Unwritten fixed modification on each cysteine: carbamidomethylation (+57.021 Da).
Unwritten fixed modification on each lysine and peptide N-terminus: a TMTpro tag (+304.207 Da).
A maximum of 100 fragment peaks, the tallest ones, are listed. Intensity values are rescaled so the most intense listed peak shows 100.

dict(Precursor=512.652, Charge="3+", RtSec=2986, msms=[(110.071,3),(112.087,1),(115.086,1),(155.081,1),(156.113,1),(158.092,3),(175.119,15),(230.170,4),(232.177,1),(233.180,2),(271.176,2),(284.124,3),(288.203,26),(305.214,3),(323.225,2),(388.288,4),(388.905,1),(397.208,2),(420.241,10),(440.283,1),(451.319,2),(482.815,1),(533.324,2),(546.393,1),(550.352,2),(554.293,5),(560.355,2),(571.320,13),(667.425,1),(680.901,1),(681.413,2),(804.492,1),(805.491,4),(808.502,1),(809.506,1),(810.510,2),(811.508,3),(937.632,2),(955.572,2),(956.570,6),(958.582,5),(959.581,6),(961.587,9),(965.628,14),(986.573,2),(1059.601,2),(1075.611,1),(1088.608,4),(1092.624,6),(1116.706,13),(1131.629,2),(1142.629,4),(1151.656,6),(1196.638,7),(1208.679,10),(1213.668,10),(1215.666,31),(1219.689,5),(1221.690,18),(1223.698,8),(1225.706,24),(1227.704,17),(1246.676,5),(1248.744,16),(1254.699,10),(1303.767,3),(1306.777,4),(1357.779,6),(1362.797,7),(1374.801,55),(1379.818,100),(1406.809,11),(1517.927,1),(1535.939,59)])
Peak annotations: 112.087 is imm R-NH3 | 158.092 is y1-NH3 | 175.119 is y1 | 271.176 is y2-NH3 | 284.124 is PGE internal | 288.203 is y2 | 305.214 is intact tag | 397.208 is PGEL internal | 420.241 is b1 | 533.324 is b2 | 554.293 is y5-NH3 | 560.355 is b5++ | 571.320 is y5 | 681.413 is b7++ | 937.632 is a3 | 965.628 is b3 | 1116.706 is y7 | 1248.744 is b6 | 1535.939 is prec
Rank 1: DLKPGELR, 99%
Molecular formula: C56[13C]14H120N14[15N]4O19 | Share of listed intensity explained: 31% | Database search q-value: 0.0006 | Protein: Cytochrome c oxidase subunit 2 (Mt-co2, P00406) | Order taken from the database: P4-G5

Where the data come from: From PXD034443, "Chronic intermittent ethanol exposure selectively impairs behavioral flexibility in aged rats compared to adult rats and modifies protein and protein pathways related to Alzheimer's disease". Sample from Rattus norvegicus. Experimental condition: material: hippocampus; time: young adult (8 weeks old at start); tmt mix: ethanol gavage and water gavage rats; fraction: 4. The digest was prepared with trypsin. Spectra were acquired on Q Exactive HF.